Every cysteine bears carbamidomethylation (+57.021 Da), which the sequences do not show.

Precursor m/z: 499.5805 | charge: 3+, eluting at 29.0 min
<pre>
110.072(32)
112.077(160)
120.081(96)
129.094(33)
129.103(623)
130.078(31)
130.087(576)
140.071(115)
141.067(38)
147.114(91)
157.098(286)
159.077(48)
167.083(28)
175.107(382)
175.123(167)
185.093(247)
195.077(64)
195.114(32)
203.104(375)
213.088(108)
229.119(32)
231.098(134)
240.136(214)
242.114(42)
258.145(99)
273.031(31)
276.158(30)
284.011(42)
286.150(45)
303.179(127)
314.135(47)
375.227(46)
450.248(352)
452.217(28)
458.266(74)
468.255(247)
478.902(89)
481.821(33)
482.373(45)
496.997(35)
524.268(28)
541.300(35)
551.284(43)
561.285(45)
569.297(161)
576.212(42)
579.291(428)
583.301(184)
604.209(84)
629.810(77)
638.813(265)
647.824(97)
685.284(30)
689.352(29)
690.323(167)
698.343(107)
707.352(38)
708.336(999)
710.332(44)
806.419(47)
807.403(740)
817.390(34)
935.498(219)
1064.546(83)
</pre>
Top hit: TTETEKVQ(+0.98)EFQR
Certainty: 0.99
Competing matches: n/a
Modified residues: deamidation on Q8; Chemical formula: C63H101N17O25; Precursor error: +2.8 ppm; Intensity explained: 63%; Protein: RalA-binding protein 1 (RALBP1, Q15311); Residues: 294-305; Neutral mass: 1495.720 Da; Residues the ladder does not order: none
Identified fragments: 120.081 imm(F); 175.107 a2; 175.123 y1; 185.093 b2-H2O; 203.104 b2; 213.088 int. TE-H2O; 229.119 int. VQ(+0.98); 231.098 int. TE; 240.136 int. EK-H2O; 258.145 int. EK; 286.150 y2-NH3; 303.179 y2; 314.135 b3-H2O; 450.248 y3; 458.266 int. TEKV; 468.255 y7^2+; 561.285 y4-H2O; 579.291 y4; 583.301 y9^2+; 638.813 y10-H2O^2+; 647.824 y10^2+; 698.343 y11^2+; 708.336 y5; 807.403 y6; 935.498 y7; 1064.546 y8

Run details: The analysed material came from Homo sapiens. The protease here was trypsin. How were the ions fragmented? By HCD.